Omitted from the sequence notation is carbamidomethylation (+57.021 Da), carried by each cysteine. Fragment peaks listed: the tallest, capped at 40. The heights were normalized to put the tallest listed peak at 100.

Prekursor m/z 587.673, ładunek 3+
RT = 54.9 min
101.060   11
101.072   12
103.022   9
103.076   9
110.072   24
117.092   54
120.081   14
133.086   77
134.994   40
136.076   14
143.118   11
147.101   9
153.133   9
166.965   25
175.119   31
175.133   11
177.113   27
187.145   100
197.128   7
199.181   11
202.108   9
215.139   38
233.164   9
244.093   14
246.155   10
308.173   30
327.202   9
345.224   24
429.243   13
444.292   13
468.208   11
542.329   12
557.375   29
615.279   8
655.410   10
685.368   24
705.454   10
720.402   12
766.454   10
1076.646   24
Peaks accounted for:
mz,ion
153.133,y1+ +K(+6)
429.243,y3+ +FE
542.329,y4+ +L
655.410,y5+ +I
1076.646,y9+
215.139,b2+ +TL
685.368,b6+
197.128,b2-H2O+
187.145,a2+
308.173,int VAH
101.072,immonium Q
110.072,immonium H
120.081,immonium F
136.076,immonium Y
First choice: TLVAHYPPVQILFEK(+6)
Estimated confidence: 90%
Not ruled out: none in contention
Formula: C79[13C]6H131N19O21 | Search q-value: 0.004 | From protein: DNA mismatch repair protein Msh6 (Msh6, P54276) | Species: Mus musculus | Neutral mass: 1759.997 Da | Order taken from the database: T1-L2, V3-Y6, P7-Q10, F13-E14

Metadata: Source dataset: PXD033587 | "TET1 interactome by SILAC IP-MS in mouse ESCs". Biological source: Mus musculus. The study asks whether TET1 has catalytic activity-independent functions at bivalent genes in mouse embryonic stem cells by mapping its protein interactome. FLAG-tagged TET1 immunoprecipitates were compared with empty-vector immunoprecipitates by SILAC, in two label-swapped biological replicates. Recorded for this sample: material: embryonic stem cells; silac mix: Tet1 FLAG IP (light) vs empty vector IP (heavy). Cleaved with trypsin. MS/MS on LTQ Orbitrap Velos, fragmentation by HCD.